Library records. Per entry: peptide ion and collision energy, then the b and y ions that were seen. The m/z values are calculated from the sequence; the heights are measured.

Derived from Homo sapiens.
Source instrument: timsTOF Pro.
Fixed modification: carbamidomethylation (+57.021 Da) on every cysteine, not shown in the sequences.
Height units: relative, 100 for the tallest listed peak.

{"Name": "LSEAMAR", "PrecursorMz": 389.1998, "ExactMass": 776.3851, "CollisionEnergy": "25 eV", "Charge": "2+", "peak_list": [[246.156, 25, "y2+"], [377.197, 30, "y3+"], [448.234, 100, "y4+"], [577.276, 52, "y5+"], [664.308, 43, "y6+"]]}

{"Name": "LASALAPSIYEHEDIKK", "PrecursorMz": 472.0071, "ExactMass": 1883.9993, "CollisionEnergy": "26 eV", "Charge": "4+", "peak_list": [[272.160, 54, "b3+"], [275.208, 54, "y2+"], [343.198, 60, "b4+"], [388.292, 83, "y3+"], [456.282, 39, "b5+"], [503.319, 40, "y4+"], [527.319, 28, "b6+"], [531.267, 23, "y8++"], [587.809, 83, "y9++"], [631.325, 100, "y10++"], [632.361, 29, "y5+"], [679.851, 82, "y11++"], [711.404, 42, "b8+"], [715.370, 45, "y12++"], [769.420, 32, "y6+"], [898.463, 52, "y7+"], [1061.526, 28, "y8+"], [1174.610, 7, "y9+"]]}

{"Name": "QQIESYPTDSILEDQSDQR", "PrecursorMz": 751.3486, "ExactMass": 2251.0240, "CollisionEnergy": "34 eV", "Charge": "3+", "peak_list": [[303.178, 95, "y2+"], [370.208, 31, "b3+"], [418.204, 57, "y3+"], [495.728, 73, "y8++"], [499.251, 22, "b4+"], [505.237, 37, "y4+"], [586.283, 39, "b5+"], [633.295, 46, "y5+"], [703.823, 28, "y12++"], [748.322, 100, "y6+"], [749.346, 46, "b6+"], [752.350, 92, "y13++"], [846.399, 61, "b7+"], [877.365, 33, "y7+"], [877.397, 21, "y15++"], [990.449, 48, "y8+"], [998.461, 52, "y17++"], [1062.474, 11, "b9+"], [1062.490, 5, "y18++"], [1149.506, 15, "b10+"], [1190.565, 23, "y10+"], [1305.592, 25, "y11+"], [1406.639, 36, "y12+"]]}

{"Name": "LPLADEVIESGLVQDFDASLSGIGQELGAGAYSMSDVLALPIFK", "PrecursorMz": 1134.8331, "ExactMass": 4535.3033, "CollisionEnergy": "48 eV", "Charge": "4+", "peak_list": [[324.228, 68, "b3+"], [504.318, 100, "y4+"], [688.439, 56, "y6+"], [851.487, 79, "b8+"], [1237.667, 21, "b12+"]]}

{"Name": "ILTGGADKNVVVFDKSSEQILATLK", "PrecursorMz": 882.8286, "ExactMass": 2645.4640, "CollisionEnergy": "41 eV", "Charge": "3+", "peak_list": [[227.175, 87, "b2+"], [328.223, 100, "b3+"], [442.266, 78, "b5+"], [534.806, 85, "b11++"], [584.340, 53, "b12++"], [609.359, 98, "y11++"], [628.330, 61, "b7+"], [969.536, 79, "b10+"], [1002.583, 40, "y9+"], [1051.560, 58, "b20++"], [1068.605, 62, "b11+"], [1089.615, 85, "y10+"], [1108.102, 22, "b21++"], [1160.131, 81, "y22++"], [1167.673, 18, "b12+"], [1210.655, 62, "y23++"], [1332.737, 61, "y12+"]]}

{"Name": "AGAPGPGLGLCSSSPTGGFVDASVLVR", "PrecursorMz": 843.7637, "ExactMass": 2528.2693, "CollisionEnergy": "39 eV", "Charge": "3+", "peak_list": [[274.187, 96, "y2+"], [297.156, 42, "b4+"], [354.177, 79, "b5+"], [387.271, 55, "y3+"], [486.340, 37, "y4+"], [503.290, 82, "y9++"], [508.251, 33, "b7+"], [573.372, 100, "y5+"], [621.336, 48, "b8+"], [644.409, 52, "y6+"], [659.362, 62, "y13++"], [678.357, 54, "b9+"], [702.878, 33, "y14++"], [746.394, 59, "y15++"], [759.436, 29, "y7+"], [791.441, 43, "b10+"], [858.504, 38, "y8+"], [869.925, 57, "y17++"], [926.467, 36, "y18++"], [951.472, 16, "b11+"], [1005.573, 42, "y9+"], [1062.594, 29, "y10+"], [1119.616, 38, "y11+"], [1125.536, 55, "b13+"], [1212.568, 41, "b14+"], [1220.663, 65, "y12+"], [1317.716, 37, "y13+"]]}

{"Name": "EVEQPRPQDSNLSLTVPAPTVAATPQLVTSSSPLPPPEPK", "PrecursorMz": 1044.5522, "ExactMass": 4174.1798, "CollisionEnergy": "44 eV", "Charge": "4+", "peak_list": [[244.166, 55, "y2+"], [332.687, 28, "y6++"], [358.161, 32, "b3+"], [470.261, 20, "y4+"], [486.219, 36, "b4+"], [524.787, 44, "y10++"], [540.259, 25, "b9++"], [567.314, 9, "y5+"], [568.303, 14, "y11++"], [583.272, 46, "b5+"], [640.797, 30, "b11++"], [664.366, 100, "y6+"], [697.339, 38, "b12++"], [739.373, 32, "b6+"], [740.855, 12, "b13++"], [797.397, 26, "b14++"], [837.459, 45, "y16++"], [847.921, 51, "b15++"], [874.503, 35, "y8+"], [887.983, 41, "y17++"], [897.455, 30, "b16++"], [945.981, 12, "b17++"], [961.535, 32, "y9+"], [1048.567, 34, "y10+"], [1079.512, 4, "b9+"], [1107.604, 21, "y22++"], [1135.599, 19, "y11+"], [1166.544, 15, "b10+"], [1191.649, 14, "y24++"], [1236.647, 17, "y12+"], [1241.184, 18, "y25++"], [1448.800, 18, "y14+"]]}

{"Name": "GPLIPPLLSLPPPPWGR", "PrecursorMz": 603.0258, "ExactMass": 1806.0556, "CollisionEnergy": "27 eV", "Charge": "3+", "peak_list": [[403.719, 79, "y7++"], [515.273, 69, "y4+"], [612.325, 100, "y5+"], [709.378, 77, "y6+"], [806.431, 22, "y7+"], [1001.639, 56, "b10+"]]}

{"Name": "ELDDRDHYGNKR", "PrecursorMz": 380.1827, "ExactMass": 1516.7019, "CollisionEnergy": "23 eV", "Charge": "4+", "peak_list": [[237.643, 97, "y4++"], [303.214, 43, "y2+"], [319.174, 77, "y5++"], [387.704, 77, "y6++"], [417.257, 36, "y3+"], [474.278, 100, "y4+"], [551.233, 36, "b9++"], [580.781, 94, "y9++"], [637.342, 51, "y5+"], [638.295, 79, "y10++"], [774.401, 22, "y6+"]]}